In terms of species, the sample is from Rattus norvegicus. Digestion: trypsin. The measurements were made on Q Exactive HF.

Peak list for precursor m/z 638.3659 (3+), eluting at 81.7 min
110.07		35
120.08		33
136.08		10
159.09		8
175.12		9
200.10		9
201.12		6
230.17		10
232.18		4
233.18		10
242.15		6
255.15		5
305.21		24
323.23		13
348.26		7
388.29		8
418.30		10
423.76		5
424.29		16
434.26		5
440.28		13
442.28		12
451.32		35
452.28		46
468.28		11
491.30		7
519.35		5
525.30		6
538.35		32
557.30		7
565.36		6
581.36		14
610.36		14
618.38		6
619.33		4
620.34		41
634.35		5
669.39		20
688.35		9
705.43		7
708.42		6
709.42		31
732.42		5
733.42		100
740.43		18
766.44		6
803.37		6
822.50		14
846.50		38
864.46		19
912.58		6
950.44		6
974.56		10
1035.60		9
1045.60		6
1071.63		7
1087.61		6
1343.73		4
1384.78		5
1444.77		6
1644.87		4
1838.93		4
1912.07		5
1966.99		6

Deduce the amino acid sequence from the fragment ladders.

The neutral mass of the precursor (m/z 638.3659, 3+) is 1912.076 Da.

y series, read from the C-terminus, beginning at water plus a proton (19.018):
y1 451.32: +432.30 = K(+304.21)
y2 538.35: +87.03 = S
y3 669.39: +131.04 = M
y4 740.43: +71.04 = A
Mass difference, last y ion to MH+: 1172.65 = residues not identified by this step

b series read N-terminus first; origin at a proton (1.007):
b1 491.30: +490.29 = W with the terminal +304.21
b2 620.34: +129.04 = E
b3 733.42: +113.08 = L/I
b4 846.50: +113.08 = L/I
b5 974.56: +128.06 = Q
b6 1045.60: +71.04 = A

The complement of y 740.43 lies 128.06 from b 1045.60: Q

Result: [+304.2071]-WELLQAQAMSK[+304.2071], 1912.074 Da (calculated). The mass differences alone cannot distinguish L from I.

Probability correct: 99%
Fragment matches: 159.09 imm(W); 305.21 whole tag; 451.32 y1; 491.30 b1; 538.35 y2; 620.34 b2; 669.39 y3; 705.43 a3; 733.42 b3; 740.43 y4; 846.50 b4; 974.56 b5; 1045.60 b6; 1444.77 b10-H2O